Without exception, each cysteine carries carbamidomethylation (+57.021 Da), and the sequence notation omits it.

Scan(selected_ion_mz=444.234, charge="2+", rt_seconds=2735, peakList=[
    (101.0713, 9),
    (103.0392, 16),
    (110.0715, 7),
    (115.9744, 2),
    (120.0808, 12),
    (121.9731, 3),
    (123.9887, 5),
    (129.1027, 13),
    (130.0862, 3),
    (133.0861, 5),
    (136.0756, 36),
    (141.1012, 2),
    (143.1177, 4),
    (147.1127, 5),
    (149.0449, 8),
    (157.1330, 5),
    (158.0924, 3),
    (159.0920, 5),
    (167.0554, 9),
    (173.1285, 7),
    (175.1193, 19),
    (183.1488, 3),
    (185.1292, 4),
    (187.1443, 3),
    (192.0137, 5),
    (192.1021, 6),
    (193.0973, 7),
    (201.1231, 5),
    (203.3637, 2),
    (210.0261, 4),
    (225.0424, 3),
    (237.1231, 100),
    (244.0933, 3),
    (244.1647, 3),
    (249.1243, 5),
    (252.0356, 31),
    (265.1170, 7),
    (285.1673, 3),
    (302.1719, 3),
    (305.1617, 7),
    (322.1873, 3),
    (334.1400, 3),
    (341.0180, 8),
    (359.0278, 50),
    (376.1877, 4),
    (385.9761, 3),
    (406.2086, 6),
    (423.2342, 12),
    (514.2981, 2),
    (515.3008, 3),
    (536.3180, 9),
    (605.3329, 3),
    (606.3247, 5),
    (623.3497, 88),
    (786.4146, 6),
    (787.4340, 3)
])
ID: TYSLTFR - near certain
Modified residues: none | Molecular formula: C41H62N10O12 | Calculated mass: 886.4549 Da | Matched intensity: 58% | Bonds covered: 6 of 6 | Measured neutral mass: 886.453 Da
Assignments:
120.08 → imm(F)
136.08 → imm(Y)
158.09 → y1-NH3+
173.13 → internal SL-CO
175.12 → y1+
201.12 → internal SL
237.12 → a2+
249.12 → internal TF
265.12 → b2+
302.17 → internal SLT
305.16 → y2-NH3+
322.19 → y2+
334.14 → b3-H2O+
406.21 → y3-NH3+
423.23 → y3+
536.32 → y4+
605.33 → y5-H2O+
606.32 → y5-NH3+
623.35 → y5+
786.41 → y6+

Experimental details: Proteins were digested with trypsin.